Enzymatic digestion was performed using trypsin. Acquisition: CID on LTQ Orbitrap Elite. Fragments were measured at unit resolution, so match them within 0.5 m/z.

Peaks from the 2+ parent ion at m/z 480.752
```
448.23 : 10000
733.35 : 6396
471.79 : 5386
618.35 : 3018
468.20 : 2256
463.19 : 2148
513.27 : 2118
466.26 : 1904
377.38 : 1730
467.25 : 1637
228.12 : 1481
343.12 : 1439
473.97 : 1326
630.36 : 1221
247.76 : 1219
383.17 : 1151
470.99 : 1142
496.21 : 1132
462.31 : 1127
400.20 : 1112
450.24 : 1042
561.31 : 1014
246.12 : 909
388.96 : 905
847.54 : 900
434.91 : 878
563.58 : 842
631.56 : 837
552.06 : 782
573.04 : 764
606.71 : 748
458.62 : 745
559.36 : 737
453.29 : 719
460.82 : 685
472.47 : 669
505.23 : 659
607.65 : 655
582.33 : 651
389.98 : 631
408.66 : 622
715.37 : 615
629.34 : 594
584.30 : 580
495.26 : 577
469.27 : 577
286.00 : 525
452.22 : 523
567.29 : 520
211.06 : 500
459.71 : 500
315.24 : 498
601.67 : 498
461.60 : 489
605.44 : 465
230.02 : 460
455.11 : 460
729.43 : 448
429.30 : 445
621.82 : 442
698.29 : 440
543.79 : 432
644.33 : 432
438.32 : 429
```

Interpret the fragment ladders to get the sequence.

Precursor: m/z 480.752; charge: 2+; neutral mass: 959.489 Da.

Here is the y series, read from the C-terminus and starting from water plus a proton (19.018):
y2 246.12: +227.10 = maybe A + R, or K/Q + V, or L/I + N; order not shown
y4 448.23: +202.11 = maybe A + M, or C + V, or D + S, or T + T; order not shown
y5 561.31: +113.08 = L/I
y6 618.35: +57.04 = G
y7 733.35: +115.00 = D
y8 847.54: +114.19 = N
From the last y ion to the whole peptide (MH+): 112.96 = L/I

b series, read from the N-terminus, starting from a proton (1.007):
b2 228.12: +227.11 = maybe A + R, or K/Q + V, or L/I + N; order not shown
b3 343.12: +115.00 = D
b4 400.20: +57.08 = G
b5 513.27: +113.07 = L/I
b6 584.30: +71.03 = A
MH+ - H2O - last b ion: 358.19 = an open gap

Joining the ladders at b 584.30 and y 246.12: 131.08 = M

What the steps support is LNDGLAM{227.10}; they leave the rest open. Leu and Ile weigh the same, so both are written L.

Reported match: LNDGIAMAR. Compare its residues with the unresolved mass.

227.10 Da is AR, whose residues add up to 227.138.
Calculated mass 959.486 Da; observed 959.489 Da.

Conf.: almost certain, 99%
Annotation: 246.12: y2 | 448.23: y4 | 561.31: y5 | 618.35: y6 | 733.35: y7 | 847.54: y8 | 228.12: b2 | 343.12: b3 | 400.20: b4 | 513.27: b5 | 584.30: b6 | 211.06: b2-NH3 | 383.17: b4-NH3 | 495.26: b5-H2O | 496.21: b5-NH3 | 567.29: b6-NH3 | 698.29: b7-NH3 | 315.24: a3 | 471.79: p-H2O++